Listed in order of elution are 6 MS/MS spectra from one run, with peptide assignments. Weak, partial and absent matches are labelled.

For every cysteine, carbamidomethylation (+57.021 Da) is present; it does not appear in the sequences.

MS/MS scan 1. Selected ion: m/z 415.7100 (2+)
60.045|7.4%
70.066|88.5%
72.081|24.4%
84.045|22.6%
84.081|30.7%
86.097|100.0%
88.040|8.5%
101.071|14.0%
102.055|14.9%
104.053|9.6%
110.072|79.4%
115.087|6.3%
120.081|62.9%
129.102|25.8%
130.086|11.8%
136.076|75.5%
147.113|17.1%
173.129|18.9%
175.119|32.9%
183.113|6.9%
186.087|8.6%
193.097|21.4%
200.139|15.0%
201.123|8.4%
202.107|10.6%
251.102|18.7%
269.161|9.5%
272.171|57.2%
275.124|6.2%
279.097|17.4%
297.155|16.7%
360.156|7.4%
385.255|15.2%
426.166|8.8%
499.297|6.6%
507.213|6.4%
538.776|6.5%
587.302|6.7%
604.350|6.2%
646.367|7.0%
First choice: unassigned
Measured neutral mass: 829.405 Da

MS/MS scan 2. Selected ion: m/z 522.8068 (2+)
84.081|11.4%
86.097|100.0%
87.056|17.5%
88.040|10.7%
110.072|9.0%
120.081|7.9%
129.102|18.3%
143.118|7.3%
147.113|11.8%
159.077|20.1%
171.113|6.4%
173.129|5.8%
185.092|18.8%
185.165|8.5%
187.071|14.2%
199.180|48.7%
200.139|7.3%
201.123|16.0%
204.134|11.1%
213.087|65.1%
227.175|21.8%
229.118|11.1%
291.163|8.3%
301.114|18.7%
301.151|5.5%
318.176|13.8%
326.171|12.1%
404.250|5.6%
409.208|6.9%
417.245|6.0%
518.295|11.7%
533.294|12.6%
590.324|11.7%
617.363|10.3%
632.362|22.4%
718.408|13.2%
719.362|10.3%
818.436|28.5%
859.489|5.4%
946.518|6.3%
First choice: LIVENLSTR
Confidence: moderate, 65%
Runners-up: another sequence or form - very weak, 35%
Measured neutral mass: 1043.599 Da
Assignments:
| m/z | ion |
|---|---|
| 86.10 | immonium L/I |
| 87.06 | immonium N |
| 199.18 | a2 |
| 227.18 | b2 |
| 590.32 | y5 |
| 719.36 | y6 |
| 818.44 | y7 |
Apparently also in the isolation window: DANIVELSGK, charge 2, m/z 523.28; its peaks: y1 147.11, b2 187.07, y2 204.13, b3 301.11, y4 404.25, y5 533.29, y6 632.36, y8 859.49

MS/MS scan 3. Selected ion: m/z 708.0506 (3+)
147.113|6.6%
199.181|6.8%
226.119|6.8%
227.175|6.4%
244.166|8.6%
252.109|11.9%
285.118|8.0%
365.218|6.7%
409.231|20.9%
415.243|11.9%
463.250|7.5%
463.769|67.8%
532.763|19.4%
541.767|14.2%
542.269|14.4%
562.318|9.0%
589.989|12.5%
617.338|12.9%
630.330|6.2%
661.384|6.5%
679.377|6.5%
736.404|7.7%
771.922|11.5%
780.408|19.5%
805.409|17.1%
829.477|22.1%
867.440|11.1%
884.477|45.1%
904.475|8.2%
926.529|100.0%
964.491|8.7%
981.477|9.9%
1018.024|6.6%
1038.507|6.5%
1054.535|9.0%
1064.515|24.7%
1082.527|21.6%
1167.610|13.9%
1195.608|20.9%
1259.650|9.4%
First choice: no reliable match
Measured neutral mass: 2121.130 Da

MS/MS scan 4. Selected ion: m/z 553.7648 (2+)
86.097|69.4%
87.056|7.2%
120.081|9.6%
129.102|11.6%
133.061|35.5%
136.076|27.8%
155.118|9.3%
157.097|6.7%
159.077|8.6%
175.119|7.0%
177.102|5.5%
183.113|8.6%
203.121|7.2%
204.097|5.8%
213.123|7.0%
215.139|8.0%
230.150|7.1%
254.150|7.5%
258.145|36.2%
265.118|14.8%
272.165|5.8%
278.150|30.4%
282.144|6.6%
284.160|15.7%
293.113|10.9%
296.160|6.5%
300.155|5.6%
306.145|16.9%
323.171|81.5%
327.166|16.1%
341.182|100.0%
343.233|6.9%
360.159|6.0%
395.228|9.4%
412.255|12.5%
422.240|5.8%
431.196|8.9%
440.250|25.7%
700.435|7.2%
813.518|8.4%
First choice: MVEAIMDLAN
Confidence: moderate, 70%
Runners-up: another sequence or form - very weak, 30%
Measured neutral mass: 1105.515 Da
Assignments:
| m/z | ion |
|---|---|
| 86.10 | immonium L/I |
| 87.06 | immonium N |
| 133.06 | y1 |
| 203.12 | a2 |
| 204.10 | y2 |
| 300.16 | y3-17 |
| 360.16 | b3 |
| 431.20 | b4 |

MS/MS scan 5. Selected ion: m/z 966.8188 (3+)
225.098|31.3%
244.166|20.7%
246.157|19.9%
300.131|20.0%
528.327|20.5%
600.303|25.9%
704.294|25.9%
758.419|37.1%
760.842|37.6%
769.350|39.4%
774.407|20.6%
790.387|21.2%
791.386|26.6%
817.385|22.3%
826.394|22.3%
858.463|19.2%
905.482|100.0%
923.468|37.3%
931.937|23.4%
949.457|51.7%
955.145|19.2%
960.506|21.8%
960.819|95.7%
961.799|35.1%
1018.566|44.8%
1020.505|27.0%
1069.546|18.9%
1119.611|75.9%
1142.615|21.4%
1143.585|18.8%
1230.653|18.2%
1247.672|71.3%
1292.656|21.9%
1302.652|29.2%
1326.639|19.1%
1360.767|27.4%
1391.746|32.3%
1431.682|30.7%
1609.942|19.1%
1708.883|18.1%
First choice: unidentified
Measured neutral mass: 2897.435 Da

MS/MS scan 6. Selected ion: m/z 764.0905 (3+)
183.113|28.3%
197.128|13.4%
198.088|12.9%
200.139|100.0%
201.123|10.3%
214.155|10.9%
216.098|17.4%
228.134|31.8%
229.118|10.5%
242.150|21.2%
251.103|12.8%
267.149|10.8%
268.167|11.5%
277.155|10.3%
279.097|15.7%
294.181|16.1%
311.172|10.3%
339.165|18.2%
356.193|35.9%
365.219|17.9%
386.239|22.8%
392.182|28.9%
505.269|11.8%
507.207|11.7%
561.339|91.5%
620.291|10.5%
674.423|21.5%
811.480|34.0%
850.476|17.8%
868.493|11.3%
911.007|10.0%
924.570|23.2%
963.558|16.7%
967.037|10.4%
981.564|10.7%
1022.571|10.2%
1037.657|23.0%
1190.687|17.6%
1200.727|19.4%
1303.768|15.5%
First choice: not identified
Measured neutral mass: 2289.250 Da

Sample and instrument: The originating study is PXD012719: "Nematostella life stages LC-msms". This sample is of Nematostella vectensis origin. The digesting enzyme was trypsin. Which instrument and fragmentation? Q Exactive and HCD.